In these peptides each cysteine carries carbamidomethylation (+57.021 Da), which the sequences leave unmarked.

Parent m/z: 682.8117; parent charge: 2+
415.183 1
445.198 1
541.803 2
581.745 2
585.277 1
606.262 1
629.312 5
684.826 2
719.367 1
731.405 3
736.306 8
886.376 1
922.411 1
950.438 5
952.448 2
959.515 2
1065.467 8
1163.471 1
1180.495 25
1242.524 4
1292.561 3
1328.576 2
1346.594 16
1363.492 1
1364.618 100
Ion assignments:
m/z 736.306: y5
m/z 950.438: y6 +K[hydroxyisobutyryl]
m/z 1065.467: y7 +D
m/z 1180.495: y8 +D
m/z 415.183: b4
m/z 629.312: b5 +K[hydroxyisobutyryl]
m/z 1163.471: y8-NH3
m/z 581.745: y8-H2O²⁺
m/z 1364.618: p
Potential peptides:
- ALDDK[hydroxyisobutyryl]NCWEK, 40%

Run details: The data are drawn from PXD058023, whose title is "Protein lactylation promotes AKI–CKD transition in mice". The sample derives from Mus musculus. Sample conditions: material: kidney. Proteolytic enzyme: trypsin. Measured on timsTOF Pro. The software merged each recognised isotope cluster into one peak at charge 1.